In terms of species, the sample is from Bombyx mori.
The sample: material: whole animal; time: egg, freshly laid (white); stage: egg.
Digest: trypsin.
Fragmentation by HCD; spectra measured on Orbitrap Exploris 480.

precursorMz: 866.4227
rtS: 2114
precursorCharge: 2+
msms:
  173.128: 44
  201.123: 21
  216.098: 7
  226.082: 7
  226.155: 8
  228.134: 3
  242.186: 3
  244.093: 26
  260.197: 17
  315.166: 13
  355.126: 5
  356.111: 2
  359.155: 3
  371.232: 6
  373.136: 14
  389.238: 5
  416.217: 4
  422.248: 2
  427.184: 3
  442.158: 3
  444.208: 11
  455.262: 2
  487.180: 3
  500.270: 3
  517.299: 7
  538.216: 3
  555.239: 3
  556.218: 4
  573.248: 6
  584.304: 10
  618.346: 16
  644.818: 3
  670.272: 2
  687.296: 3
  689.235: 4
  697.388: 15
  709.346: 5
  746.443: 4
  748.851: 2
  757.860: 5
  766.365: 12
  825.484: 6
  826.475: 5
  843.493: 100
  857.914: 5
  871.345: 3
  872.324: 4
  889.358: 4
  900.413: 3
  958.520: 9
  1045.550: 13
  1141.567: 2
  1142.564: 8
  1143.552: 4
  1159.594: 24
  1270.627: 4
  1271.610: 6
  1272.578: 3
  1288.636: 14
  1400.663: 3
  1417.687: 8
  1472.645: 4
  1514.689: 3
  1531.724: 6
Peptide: SLNEENSDPKTQELK (confidence 99%)
Modified residues: none | Elemental formula: C71H118N20O30 | Intensity explained: 94% | Backbone bonds with an ion: 12 of 14 | Measured neutral mass: 1730.831 Da
Fragment matches: 843.493 [y7] | 173.128 [a2] | 244.093 [int. NE] | 1159.594 [y10] | 201.123 [b2] | 260.197 [y2] | 618.346 [y5] | 697.388 [int. PKTQEL] | 1288.636 [y11] | 373.136 [int. NEE] | 1045.550 [y9] | 315.166 [b3] | 766.365 [y13++] | 444.208 [b4] | 584.304 [int. PKTQE] | 958.520 [y8] | 226.155 [int. PK] | 1142.564 [y10-NH3] | 1417.687 [y12] | 517.299 [y4] | 216.098 [int. NE-CO] | 226.082 [int. NE-H2O] | 573.248 [b5] | 825.484 [y7-H2O] | 1531.724 [y13] | 1271.610 [y11-NH3] | 371.232 [y3-H2O] | 389.238 [y3] | 857.914 [p-NH3++] | 355.126 [int. NEE-H2O] | 826.475 [y7-NH3] | 757.860 [y13-NH3++] | 709.346 [y12++] | 889.358 [b8] | 1270.627 [y11-H2O] | 746.443 [y6] | 1472.645 [b13] | 872.324 [b8-NH3] | 1400.663 [y12-NH3] | 427.184 [b4-NH3] | 359.155 [int. TQE] | 500.270 [y4-NH3] | 644.818 [y11++] | 228.134 [int. LN] | 555.239 [b5-H2O] | 487.180 [int. NEEN] | 687.296 [b6] | 242.186 [y2-H2O] | 1514.689 [y13-NH3] | 871.345 [b8-H2O] | 670.272 [b6-NH3] | 422.248 [y7++] | 455.262 [int. PKTQ]